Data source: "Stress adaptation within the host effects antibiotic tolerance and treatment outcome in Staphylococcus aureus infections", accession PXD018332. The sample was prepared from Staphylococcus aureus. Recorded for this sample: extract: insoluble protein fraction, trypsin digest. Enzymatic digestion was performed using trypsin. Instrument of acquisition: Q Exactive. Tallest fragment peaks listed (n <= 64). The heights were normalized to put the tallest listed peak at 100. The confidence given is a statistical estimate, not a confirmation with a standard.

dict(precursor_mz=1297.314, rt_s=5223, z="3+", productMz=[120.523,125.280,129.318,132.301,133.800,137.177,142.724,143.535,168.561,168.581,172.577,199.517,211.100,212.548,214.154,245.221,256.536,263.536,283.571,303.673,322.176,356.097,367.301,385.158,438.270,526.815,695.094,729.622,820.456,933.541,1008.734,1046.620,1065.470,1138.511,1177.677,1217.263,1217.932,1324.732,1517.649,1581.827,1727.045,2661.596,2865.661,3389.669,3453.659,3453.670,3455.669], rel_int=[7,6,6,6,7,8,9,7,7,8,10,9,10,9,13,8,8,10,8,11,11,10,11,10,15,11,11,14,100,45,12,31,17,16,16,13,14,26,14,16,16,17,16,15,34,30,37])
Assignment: QLPVPM(+15.99)M(+15.99)NIVNGGSHSDAPIAFQEFMILPVGATTFK, 60%
Peak annotations:
214.15  a2
322.18  b3-17
438.27  b4
820.46  y8
933.54  y9
1046.62  y10
1177.68  y11
1324.73  y12
1581.83  y14